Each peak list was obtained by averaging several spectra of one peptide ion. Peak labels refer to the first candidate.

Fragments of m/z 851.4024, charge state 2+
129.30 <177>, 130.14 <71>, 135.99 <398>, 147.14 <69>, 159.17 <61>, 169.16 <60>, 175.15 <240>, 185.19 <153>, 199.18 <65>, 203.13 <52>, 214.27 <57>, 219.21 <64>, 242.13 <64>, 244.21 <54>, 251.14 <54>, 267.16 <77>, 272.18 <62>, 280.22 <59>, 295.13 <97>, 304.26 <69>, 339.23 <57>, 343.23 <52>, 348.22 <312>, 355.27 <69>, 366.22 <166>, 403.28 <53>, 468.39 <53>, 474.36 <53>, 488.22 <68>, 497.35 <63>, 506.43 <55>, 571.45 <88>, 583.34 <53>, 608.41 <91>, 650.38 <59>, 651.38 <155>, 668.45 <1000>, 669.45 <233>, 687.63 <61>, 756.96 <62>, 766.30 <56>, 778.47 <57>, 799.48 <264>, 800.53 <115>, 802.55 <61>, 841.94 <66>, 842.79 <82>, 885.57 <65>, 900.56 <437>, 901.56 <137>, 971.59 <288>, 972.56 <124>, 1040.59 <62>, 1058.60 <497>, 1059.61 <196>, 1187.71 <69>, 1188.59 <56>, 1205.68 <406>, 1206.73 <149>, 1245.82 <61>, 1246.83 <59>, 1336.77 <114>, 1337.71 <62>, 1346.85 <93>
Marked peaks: 304.26 = y2 +ER, 403.28 = y3 +V, 474.36 = y4 +A, 571.45 = y5 +P, 668.45 = y6 +P, 799.48 = y7 +M, 900.56 = y8 +T, 971.59 = y9 +A, 1058.60 = y10 +S, 1205.68 = y11 +F, 1336.77 = y12 +M, 203.13 = b2 +TT, 366.22 = b3 +Y, 497.35 = b4 +M, 802.55 = b7 +FSA, 650.38 = y6-H2O, 651.38 = y6-NH3, 1040.59 = y10-H2O, 1187.71 = y11-H2O, 185.19 = b2-H2O, 348.22 = b3-H2O, 885.57 = b8-H2O, 175.15 = y1 or a2, 842.79 = p-H2O++, 135.99 = imm Y, 669.45 = y6 isotope, 800.53 = y7 isotope, 901.56 = y8 isotope, 972.56 = y9 isotope, 1059.61 = y10 isotope, 1206.73 = y11 isotope, 1337.71 = y12 isotope
ID: TTYMFSATMPPAVER (99%)
Modified residues: none | Molecular formula: C75H116N18O23S2 | Monoisotopic mass: 1700.7902 Da | Matched intensity: 74% | Cleavages seen: 12 of 14

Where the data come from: Sample origin: Zea mays. The technique used to fragment the peptides was HCD. Expect fragment mass errors of up to 0.5 m/z.